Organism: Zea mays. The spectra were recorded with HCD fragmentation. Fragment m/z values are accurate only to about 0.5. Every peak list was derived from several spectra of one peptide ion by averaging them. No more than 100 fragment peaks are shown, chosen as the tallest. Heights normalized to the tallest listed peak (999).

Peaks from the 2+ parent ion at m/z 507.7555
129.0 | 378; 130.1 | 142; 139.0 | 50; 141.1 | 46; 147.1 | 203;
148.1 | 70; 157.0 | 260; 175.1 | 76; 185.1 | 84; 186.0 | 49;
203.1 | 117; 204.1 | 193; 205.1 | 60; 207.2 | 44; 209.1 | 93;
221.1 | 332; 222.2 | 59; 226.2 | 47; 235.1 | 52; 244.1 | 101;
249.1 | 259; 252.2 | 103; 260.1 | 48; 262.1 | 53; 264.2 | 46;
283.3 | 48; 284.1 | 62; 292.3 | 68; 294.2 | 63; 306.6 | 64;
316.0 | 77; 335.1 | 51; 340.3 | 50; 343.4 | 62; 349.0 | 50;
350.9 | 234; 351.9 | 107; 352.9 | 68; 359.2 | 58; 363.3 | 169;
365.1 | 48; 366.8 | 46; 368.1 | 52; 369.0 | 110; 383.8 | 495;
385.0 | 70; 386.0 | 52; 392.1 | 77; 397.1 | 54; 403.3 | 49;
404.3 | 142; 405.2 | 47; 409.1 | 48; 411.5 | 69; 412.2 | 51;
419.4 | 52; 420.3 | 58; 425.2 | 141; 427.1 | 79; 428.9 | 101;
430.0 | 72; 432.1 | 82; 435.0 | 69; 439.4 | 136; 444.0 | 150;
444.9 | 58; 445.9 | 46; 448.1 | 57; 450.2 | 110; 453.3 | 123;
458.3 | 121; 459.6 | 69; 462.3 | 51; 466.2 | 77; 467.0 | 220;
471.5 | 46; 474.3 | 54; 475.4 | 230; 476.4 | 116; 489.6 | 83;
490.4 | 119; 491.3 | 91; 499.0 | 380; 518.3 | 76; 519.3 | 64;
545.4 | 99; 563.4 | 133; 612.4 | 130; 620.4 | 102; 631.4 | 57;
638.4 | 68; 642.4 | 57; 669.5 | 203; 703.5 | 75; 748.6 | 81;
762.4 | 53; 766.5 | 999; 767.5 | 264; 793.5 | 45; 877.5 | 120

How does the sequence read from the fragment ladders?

The uncharged mass of the precursor at m/z 507.7555 (2+) is 1013.496 Da.

y series from the C-terminal end, starting value H2O + H+ (19.018):
y1 147.1: +128.1 = K/Q
y2 204.1: +57.0 = G
y4 404.3: +200.2 = possibly A + E, or C + P, or L/I + S, or T + V
y5 475.4: +71.1 = A
y6 612.4: +137.0 = H
y7 669.5: +57.1 = G
y8 766.5: +97.0 = P
Difference between MH+ and the last y ion: 248.0 = possibly F + T, or M(+15.99) + T

Here is the b series, read from the N-terminus and starting from a proton (1.007):
b2 249.1: +248.1 = possibly F + T, or M(+15.99) + T
b4 403.3: +154.2 = possibly G + P

Partial sequence: (248.1 Da)PGHA(200.2 Da)G(K/Q).

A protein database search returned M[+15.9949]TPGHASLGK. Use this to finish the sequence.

The gap of 248.1 is M[+15.9949]T, calculated 248.083.
The gap of 200.2 is SL, calculated 200.116.
Peptide mass: 1013.496 Da (calculated).

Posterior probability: 99%
Assigned peaks:
  766.5 y8
  383.8 y8(2+)
  499.0 precursor-H2O(2+)
  129.0 y1-H2O
  221.1 a2
  767.5 y8 13C
  249.1 b2
  475.4 y5
  147.1 y1
  669.5 y7
  204.1 y2
  404.3 y4
  612.4 y6
  458.3 y5-NH3
  403.3 b4
  405.2 y4 13C
  793.5 b8-H2O